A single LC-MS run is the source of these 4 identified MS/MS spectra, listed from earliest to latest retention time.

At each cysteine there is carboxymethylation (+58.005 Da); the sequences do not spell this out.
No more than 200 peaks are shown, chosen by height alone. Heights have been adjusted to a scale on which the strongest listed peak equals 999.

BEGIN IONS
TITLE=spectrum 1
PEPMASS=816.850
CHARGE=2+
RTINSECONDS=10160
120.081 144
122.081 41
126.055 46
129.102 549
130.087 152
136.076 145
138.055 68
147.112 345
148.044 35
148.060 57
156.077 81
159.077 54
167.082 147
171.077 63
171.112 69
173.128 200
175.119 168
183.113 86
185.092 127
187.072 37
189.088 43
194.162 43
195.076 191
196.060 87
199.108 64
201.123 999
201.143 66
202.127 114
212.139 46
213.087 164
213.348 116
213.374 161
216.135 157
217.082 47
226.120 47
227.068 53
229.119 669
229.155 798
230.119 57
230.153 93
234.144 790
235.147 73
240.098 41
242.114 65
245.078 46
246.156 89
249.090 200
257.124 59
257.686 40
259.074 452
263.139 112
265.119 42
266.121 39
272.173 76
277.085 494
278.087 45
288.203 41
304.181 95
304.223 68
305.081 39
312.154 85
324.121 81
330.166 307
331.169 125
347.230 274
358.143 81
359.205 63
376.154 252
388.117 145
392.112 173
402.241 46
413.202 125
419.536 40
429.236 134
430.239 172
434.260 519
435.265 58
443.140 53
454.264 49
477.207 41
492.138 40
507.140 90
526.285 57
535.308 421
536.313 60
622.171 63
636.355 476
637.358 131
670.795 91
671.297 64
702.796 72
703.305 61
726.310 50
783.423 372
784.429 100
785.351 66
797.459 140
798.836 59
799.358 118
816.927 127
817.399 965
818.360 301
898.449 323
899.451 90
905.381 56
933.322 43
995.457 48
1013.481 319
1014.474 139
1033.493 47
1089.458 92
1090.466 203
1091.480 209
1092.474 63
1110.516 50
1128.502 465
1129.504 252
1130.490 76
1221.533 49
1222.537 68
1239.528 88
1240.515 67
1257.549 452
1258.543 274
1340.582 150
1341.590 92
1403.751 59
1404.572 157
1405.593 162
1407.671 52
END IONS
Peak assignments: 120.081 F immonium, 129.102 y1-H2O, 130.087 y1-NH3, 147.112 y1, 171.077 int(TS-H2O), 189.088 int(TS), 201.123 a2, 202.127 a2 isotope, 216.135 y2-H2O, 217.082 int(ED-CO), 229.119 b2, 230.119 b2 isotope, 234.144 y2, 235.147 y2 isotope, 245.078 int(ED), 249.090 int(EM(ox)-CO), 259.074 int(EM(ox)-H2O), 277.085 int(EM(ox)), 278.087 int(EM(ox)) isotope, 312.154 b3-CH4SO, 347.230 y3, 358.143 b3-H2O, 376.154 b3, 392.112 int(M(ox)ED), 434.260 y4, 435.265 y4 isotope, 507.140 int(M(ox)EDD), 535.308 y5, 536.313 y5 isotope, 636.355 y6, 637.358 y6 isotope, 670.795 y12-CH4SO 2+, 671.297 y12-CH4SO 2+ isotope, 702.796 y12 2+, 783.423 y7, 784.429 y7 isotope, 898.449 y8, 899.451 y8 isotope, 995.457 y9-H2O, 1013.481 y9, 1128.502 y10, 1129.504 y10 isotope, 1239.528 y11-H2O, 1240.515 y11-NH3, 1257.549 y11, 1258.543 y11 isotope, 1340.582 y12-CH4SO, 1341.590 y12-CH4SO isotope, 1404.572 y12
Ranked matches:
- VEM(ox)EDDDFTTSLSK (high)

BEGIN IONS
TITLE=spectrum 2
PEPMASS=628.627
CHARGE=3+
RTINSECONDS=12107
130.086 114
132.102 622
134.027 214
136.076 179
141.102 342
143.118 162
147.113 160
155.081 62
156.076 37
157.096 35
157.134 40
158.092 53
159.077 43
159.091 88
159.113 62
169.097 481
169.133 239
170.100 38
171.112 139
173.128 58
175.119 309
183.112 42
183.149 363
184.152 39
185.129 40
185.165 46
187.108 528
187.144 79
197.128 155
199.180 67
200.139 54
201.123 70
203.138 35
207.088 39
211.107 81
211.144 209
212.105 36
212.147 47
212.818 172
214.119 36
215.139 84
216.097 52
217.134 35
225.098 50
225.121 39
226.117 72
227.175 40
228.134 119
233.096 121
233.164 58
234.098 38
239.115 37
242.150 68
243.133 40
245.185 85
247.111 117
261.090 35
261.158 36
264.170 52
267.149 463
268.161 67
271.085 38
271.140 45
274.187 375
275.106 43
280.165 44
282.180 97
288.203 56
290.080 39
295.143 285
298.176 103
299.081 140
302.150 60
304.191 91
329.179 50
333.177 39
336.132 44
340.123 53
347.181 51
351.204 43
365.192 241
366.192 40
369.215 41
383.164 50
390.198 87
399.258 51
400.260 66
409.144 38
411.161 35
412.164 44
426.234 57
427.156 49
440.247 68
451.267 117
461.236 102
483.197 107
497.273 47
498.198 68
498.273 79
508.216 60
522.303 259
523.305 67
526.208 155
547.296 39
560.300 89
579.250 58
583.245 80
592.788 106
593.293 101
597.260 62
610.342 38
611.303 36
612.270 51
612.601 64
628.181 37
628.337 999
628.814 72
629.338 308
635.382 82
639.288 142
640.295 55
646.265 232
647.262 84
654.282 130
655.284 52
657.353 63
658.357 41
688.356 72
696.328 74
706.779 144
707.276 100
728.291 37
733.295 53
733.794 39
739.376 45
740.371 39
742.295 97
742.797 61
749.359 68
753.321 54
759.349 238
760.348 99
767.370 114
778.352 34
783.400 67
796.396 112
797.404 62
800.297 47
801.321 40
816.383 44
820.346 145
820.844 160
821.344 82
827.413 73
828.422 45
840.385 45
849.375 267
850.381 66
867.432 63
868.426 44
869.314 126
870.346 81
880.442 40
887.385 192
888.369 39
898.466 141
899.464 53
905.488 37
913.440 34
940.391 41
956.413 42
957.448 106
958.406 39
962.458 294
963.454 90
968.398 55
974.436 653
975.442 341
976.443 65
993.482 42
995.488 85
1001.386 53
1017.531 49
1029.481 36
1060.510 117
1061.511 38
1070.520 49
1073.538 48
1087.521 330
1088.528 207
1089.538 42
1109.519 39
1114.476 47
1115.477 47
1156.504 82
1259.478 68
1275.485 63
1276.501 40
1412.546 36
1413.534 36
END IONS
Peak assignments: 132.102 y1, 200.139 a2, 211.107 b2-NH3, 227.175 y2-H2O, 228.134 b2, 245.185 y2, 347.181 b3-H2O, 365.192 b3, 366.192 b3 isotope, 526.208 b4, 639.288 b5, 640.295 b5 isotope, 733.295 b13-H2O 2+, 733.794 b13-H2O 2+ isotope, 742.295 b13 2+, 742.797 b13 2+ isotope, 800.297 b6, 820.346 b15 2+, 820.844 b15 2+ isotope, 821.344 b15 2+ 2nd isotope, 827.413 y8, 828.422 y8 isotope, 869.314 b7-H2O, 880.442 y9-H2O, 898.466 y9, 899.464 y9 isotope, 968.398 b8-H2O
Ranked matches:
- VQHCICSVASDHSVGLL (high)

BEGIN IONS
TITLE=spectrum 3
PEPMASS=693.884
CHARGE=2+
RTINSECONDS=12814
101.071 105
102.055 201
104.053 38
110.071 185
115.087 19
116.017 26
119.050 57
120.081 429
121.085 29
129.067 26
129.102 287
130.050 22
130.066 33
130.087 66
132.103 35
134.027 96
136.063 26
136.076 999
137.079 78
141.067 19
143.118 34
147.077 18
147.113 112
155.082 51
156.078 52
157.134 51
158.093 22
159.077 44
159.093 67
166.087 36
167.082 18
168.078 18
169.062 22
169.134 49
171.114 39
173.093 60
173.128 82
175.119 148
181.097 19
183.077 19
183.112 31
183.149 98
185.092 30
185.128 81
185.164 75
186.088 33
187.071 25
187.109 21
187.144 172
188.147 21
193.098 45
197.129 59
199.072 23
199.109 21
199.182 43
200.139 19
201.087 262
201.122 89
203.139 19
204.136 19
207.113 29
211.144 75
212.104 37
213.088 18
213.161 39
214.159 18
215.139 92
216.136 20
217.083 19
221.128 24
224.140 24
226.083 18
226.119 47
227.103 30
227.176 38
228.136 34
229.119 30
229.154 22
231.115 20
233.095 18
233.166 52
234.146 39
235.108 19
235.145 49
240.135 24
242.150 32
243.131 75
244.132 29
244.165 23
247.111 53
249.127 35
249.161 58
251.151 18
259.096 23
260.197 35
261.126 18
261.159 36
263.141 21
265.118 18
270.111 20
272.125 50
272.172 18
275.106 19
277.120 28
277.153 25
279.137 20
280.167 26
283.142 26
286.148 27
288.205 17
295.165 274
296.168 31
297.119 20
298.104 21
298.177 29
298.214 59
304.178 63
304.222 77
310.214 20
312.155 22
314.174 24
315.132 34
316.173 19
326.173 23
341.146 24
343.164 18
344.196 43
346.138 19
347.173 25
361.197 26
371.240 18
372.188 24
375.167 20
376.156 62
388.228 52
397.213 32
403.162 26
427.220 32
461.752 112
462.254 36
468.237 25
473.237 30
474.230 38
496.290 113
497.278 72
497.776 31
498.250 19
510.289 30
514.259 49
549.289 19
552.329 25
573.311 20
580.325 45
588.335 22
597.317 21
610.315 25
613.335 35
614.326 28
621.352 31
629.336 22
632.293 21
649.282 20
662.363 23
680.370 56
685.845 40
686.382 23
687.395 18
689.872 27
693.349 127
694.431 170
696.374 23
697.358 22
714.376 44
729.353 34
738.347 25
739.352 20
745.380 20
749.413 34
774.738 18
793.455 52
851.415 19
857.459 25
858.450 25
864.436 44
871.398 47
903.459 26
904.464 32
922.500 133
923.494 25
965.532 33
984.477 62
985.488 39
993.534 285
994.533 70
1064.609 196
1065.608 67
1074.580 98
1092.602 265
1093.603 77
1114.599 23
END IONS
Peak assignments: 102.055 E immonium, 132.103 y1, 136.076 Y immonium, 137.079 Y immonium isotope, 277.153 y2-H2O, 280.167 int(LPS-H2O), 286.148 b2, 295.165 y2, 296.168 y2 isotope, 298.177 int(LPS), 388.228 b7-H2O 2+, 427.220 int(PSLE), 461.752 b8 2+, 462.254 b8 2+ isotope, 496.290 b4, 662.363 b6-H2O, 680.370 b6, 793.455 b7, 922.500 b8, 965.532 a9, 993.534 b9, 994.533 b9 isotope, 1064.609 a10, 1065.608 a10 isotope, 1092.602 b10, 1093.603 b10 isotope
Ranked matches:
- REPLPSLEAVYL (high)

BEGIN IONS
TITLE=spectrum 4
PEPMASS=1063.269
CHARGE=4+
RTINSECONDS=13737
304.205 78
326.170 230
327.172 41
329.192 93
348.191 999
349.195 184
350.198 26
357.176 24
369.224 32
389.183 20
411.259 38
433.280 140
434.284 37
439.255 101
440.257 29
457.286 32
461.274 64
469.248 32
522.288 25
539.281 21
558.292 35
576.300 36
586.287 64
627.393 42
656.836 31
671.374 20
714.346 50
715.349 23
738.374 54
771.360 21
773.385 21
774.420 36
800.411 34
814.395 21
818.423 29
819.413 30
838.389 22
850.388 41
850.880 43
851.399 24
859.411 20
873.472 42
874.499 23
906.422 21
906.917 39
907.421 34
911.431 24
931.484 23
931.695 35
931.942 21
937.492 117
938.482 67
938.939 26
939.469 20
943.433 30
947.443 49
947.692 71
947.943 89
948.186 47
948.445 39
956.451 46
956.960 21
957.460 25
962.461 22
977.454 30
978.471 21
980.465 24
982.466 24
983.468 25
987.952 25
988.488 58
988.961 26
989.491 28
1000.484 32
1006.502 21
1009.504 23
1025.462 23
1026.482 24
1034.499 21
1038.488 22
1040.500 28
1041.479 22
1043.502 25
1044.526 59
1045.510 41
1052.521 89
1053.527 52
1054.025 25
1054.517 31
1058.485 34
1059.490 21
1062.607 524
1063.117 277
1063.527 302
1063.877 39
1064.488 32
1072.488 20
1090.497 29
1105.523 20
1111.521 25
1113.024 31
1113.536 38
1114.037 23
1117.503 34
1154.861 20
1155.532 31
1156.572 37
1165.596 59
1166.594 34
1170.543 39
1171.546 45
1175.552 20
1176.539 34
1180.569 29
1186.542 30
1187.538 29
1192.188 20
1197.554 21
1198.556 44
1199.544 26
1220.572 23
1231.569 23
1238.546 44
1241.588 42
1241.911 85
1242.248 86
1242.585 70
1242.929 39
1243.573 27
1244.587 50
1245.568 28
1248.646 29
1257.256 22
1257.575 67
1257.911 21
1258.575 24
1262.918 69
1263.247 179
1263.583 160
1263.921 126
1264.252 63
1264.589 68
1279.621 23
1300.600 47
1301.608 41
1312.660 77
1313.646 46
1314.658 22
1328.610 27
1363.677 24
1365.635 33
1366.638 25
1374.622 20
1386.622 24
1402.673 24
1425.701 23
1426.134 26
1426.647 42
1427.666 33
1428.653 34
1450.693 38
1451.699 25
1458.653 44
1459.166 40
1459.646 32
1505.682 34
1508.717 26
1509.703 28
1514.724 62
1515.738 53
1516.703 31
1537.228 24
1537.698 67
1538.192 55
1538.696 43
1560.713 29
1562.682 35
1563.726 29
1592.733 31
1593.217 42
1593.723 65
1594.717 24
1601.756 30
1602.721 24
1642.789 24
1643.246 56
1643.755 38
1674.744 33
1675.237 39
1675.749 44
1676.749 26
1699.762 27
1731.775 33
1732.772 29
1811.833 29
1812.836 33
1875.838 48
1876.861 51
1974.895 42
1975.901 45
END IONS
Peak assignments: 329.192 y3, 457.286 y4, 469.248 y8 2+, 627.393 y6, 656.836 y11 2+, 714.346 y12 2+, 774.420 y7, 814.395 y14 2+, 937.492 y8, 987.952 y17 2+, 1034.499 y9-H2O, 1044.526 y18 2+, 1052.521 y9, 1053.527 y9 isotope, 1113.024 y19 2+, 1165.596 y10, 1166.594 y10 isotope, 1170.543 y20 2+, 1257.575 y33 3+, 1257.911 y33 3+ isotope, 1300.600 y22 2+, 1312.660 y11, 1514.724 y13, 1515.738 y13 isotope, 1875.838 y16, 1974.895 y17, 1975.901 y17 isotope
Ranked matches:
- IYSIPLEIMQGTGDELFDHIVSCISDFLDYM(ox)GIKGPR at M+3 (fairly high)

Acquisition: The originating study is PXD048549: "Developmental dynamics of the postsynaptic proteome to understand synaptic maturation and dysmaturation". Species listed for the study: Callithrix jacchus and Mus musculus. The sample: health: normal; time: adult; extract: postsynaptic density fraction. The proteins were cleaved with trypsin. Acquisition: HCD on Q Exactive HF-X.